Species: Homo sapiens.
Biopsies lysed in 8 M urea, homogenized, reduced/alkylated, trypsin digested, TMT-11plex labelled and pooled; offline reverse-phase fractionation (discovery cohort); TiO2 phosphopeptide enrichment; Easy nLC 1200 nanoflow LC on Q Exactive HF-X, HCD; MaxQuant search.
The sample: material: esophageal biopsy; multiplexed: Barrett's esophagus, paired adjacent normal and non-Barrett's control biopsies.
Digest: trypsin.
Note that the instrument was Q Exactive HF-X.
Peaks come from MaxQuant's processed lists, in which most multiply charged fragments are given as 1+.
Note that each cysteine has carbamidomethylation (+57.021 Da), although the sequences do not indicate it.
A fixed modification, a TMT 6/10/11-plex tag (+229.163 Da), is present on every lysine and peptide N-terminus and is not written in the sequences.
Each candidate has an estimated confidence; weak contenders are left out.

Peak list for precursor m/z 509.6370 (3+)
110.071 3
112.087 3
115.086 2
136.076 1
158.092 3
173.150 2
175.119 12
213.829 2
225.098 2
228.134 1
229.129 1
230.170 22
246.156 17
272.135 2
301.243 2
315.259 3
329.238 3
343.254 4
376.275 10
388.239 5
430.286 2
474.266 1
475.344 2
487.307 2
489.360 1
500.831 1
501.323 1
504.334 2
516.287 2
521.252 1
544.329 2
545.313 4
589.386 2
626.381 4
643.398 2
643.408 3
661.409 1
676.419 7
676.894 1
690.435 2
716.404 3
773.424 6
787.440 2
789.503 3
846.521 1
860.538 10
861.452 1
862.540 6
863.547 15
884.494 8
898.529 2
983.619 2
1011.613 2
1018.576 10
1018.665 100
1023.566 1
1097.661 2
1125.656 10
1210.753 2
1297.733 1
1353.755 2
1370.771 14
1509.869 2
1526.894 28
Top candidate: SAVRPASLNLNR, 0.99
Mods: only the fixed ones
Chemical formula: C62[13C]4H116N21[15N]O19
Monoisotopic mass: 1525.8892 Da
Precursor mass error: +0.0 ppm
Share of listed intensity explained: 32%
Source protein: Dedicator of cytokinesis protein 7 (DOCK7, Q96N67)
Residues: 882-893
Order taken from the database: S1-A2, L10-N11
Ion assignments: 112.09 immonium R-NH3, 158.09 y1-NH3, 175.12 y1, 230.17 intact tag, 272.14 y2-NH3, 388.24 b2, 487.31 b3, 516.29 y4, 626.38 b4-NH3, 643.41 b4, 676.89 b11(2+), 716.40 y6, 787.44 y7, 884.49 y8, 898.53 b7, 983.62 a8, 1011.61 b8, 1023.57 y9-NH3, 1097.66 a9, 1125.66 b9, 1526.89 precursor